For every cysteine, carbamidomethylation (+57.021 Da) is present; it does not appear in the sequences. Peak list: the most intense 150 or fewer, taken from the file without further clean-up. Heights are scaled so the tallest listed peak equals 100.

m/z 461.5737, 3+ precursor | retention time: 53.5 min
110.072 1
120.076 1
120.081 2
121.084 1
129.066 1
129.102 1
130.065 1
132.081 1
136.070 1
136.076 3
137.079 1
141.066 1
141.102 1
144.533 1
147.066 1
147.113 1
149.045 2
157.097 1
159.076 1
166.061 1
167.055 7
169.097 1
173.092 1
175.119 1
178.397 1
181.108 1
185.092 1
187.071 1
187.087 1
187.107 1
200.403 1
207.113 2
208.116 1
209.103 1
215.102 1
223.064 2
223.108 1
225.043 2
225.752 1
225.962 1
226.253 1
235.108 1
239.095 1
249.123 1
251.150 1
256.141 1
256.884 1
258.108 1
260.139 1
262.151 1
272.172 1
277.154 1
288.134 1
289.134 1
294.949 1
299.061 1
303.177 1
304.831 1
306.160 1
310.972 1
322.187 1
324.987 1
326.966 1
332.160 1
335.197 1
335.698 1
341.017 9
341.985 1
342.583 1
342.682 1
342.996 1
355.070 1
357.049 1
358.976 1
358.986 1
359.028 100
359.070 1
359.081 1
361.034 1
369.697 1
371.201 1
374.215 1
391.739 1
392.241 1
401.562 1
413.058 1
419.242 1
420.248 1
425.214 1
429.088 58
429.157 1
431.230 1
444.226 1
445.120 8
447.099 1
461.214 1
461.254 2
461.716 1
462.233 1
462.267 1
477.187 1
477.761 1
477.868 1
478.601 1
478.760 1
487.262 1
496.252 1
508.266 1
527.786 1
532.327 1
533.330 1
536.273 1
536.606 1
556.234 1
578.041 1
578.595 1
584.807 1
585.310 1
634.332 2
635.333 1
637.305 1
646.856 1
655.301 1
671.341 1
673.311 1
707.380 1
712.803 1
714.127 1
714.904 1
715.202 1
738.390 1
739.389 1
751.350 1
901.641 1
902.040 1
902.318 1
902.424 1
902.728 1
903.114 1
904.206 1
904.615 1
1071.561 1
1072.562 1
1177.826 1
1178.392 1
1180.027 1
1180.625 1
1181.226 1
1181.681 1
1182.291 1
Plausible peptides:
1. VDPSFVK[GG]AYSR, probability 60%
Peaks accounted for: 175.12 [y1 +R]; 262.15 [y2 +S]; 425.21 [y3 +Y]; 496.25 [y4 +A]; 738.39 [y5 +K[GG]]; 369.70 [y5 2+]; 1071.56 [y8 +SFV]; 536.27 [y8 2+]; 584.81 [y9 2+ +P]; 215.10 [b2 +VD]; 444.23 [b7 2+]; 187.11 [a2]; 120.08 [imm(F)]; 136.08 [imm(Y)]; 121.08 [imm(F) iso1]; 137.08 [imm(Y) iso1]; 585.31 [y9 2+ iso1]; 739.39 [y5 iso1]; 1072.56 [y8 iso1]

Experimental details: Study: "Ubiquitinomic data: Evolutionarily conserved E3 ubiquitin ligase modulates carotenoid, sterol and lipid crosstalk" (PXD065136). Sample organism: Phaffia rhodozyma. Sample conditions: strain: CBS 6938; genotype: wild type; material: cells; time: 12 h culture; extract: K-ε-GG ubiquitin remnant peptide enrichment. The digesting enzyme was trypsin. Spectra were recorded on Q Exactive HF-X using HCD fragmentation.